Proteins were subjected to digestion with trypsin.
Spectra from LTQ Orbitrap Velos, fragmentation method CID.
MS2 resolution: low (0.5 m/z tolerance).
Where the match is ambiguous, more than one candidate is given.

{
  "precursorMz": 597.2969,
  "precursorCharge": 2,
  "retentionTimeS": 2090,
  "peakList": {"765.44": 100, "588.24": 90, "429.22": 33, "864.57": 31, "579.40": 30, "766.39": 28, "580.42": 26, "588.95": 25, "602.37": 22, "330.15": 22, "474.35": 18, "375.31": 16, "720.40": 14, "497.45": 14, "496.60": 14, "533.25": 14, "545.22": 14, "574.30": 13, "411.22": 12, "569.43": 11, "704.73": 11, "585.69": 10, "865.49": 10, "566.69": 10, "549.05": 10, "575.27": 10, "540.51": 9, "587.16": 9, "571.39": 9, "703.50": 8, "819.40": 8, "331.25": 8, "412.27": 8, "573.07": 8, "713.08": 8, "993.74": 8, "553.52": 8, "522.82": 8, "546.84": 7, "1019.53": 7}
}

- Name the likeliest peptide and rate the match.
  NSQVYGAVAER (very strong)

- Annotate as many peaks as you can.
  375.31 is y3 +AER; 474.35 is y4 +V; 545.22 is y5 +A; 602.37 is y6 +G; 765.44 is y7 +Y; 864.57 is y8 +V; 540.51 is y10++ +SQ; 330.15 is b3 +NSQ; 429.22 is b4 +V; 720.40 is b7 +YGA; 819.40 is b8 +V; 1019.53 is b10 +AE; 411.22 is b4-H2O; 574.30 is b5-H2O; 588.24 is p-H2O++; 766.39 is y7 iso1; 865.49 is y8 iso1